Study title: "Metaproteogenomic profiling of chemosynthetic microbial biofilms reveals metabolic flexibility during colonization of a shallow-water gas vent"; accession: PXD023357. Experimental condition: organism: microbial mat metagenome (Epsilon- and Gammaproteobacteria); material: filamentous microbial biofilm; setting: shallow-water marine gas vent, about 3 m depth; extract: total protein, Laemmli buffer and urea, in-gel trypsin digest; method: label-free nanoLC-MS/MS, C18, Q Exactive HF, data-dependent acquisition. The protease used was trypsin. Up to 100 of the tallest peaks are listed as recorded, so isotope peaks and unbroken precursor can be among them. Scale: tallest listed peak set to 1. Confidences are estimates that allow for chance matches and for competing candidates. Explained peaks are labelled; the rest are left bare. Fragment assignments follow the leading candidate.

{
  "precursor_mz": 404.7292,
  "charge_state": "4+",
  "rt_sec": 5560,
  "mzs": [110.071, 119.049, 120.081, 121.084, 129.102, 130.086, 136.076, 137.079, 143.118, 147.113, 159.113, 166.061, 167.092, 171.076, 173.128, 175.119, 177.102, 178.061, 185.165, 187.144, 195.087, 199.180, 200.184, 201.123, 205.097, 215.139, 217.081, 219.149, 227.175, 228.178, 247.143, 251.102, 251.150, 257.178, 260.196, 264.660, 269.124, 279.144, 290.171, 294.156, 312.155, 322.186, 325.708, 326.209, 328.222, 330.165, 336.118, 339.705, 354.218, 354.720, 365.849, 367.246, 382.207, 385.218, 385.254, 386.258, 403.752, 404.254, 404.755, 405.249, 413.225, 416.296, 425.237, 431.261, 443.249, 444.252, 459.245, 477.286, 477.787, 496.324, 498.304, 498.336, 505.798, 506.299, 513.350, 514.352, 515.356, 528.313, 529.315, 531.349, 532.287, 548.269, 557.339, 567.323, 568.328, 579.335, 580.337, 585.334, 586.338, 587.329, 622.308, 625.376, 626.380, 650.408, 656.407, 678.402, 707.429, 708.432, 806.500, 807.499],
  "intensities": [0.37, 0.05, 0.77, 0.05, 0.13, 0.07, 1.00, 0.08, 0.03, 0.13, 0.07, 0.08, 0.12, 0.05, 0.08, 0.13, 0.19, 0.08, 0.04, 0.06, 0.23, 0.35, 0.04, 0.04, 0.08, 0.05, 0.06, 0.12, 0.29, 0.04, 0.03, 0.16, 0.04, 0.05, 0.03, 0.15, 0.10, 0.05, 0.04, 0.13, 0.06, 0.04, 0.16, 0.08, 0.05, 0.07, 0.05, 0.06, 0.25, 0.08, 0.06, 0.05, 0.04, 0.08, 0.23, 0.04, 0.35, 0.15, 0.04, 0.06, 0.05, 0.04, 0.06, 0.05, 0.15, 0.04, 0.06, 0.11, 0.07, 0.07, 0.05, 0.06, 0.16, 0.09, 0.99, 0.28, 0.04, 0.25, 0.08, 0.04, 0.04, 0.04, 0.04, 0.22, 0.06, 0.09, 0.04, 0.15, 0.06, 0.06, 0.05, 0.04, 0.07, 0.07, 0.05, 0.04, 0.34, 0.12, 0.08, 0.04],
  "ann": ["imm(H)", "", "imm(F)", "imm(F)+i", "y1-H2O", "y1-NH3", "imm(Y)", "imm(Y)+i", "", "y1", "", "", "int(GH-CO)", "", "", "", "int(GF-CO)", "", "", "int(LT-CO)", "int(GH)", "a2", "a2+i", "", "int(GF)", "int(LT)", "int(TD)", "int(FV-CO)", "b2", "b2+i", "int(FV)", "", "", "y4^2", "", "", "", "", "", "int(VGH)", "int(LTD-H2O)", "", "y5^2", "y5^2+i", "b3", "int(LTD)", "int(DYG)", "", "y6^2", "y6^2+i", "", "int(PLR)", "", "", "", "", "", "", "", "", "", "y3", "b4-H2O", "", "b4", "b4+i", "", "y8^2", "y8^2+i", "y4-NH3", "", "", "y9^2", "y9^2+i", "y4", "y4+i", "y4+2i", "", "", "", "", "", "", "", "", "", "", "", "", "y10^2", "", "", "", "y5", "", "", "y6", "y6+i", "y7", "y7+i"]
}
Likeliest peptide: ILTDYGFVGHPLRK (99%)
PTMs: none
Elemental formula: C76H118N20O19
Error: -0.3 ppm
Explained intensity: 67%
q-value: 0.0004
Precursor neutral mass: 1614.888 Da
Stretches of unproven order: L12-R13